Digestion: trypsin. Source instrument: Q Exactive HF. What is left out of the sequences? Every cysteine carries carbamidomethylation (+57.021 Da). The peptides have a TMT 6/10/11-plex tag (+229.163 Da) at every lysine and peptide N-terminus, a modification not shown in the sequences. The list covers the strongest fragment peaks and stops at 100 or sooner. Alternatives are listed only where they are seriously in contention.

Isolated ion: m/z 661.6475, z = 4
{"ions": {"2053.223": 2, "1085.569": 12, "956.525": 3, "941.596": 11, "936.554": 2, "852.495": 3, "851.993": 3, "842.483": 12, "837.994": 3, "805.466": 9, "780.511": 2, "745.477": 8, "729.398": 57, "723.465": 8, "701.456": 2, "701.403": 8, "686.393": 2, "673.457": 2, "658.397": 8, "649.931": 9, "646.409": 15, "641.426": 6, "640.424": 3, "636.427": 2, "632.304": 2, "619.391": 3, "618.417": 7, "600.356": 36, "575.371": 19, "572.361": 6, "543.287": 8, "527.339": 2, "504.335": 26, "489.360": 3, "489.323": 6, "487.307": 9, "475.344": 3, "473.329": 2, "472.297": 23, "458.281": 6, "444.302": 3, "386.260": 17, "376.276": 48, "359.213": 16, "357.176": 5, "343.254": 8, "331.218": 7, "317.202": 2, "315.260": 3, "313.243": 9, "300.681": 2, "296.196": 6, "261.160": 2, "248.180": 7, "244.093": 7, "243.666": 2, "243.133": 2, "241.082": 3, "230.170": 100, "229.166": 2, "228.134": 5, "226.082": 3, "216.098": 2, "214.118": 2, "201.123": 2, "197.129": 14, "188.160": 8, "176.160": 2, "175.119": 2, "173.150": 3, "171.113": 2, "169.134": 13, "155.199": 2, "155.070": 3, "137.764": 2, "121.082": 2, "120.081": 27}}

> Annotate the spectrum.
y1 376.276
y2 504.335
y3 575.371
y4 646.409
y5 745.477
y7 941.596
y8++ 649.931
y9++ 723.465
b1 359.213
b2 472.297
b3 600.356
b4 729.398
b5 842.483
b6 956.525
b7 1085.569
b10++ 851.993
y2-NH3 487.307
a1 331.218
a2 444.302
a3 572.361
a4 701.403
internal-PV-CO 169.134
internal-VA 171.113
internal-PV 197.129
internal-NE-CO 216.098
internal-NE-H2O 226.082
internal-LN 228.134
internal-EL 243.133
internal-NE 244.093
internal-LF 261.160
internal-PVV 296.196
internal-ELN 357.176
internal-LFK 618.417
internal-FKPV 701.456
imm. F 120.081
cleaved tag 230.170
b10++ isotope 852.495

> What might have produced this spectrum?
ELQELNELFKPVVAAQK
Probability correct: 0.99

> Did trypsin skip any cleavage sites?
None present.

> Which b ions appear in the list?
b1, b2, b3, b4, b5, b6, b7 and b10.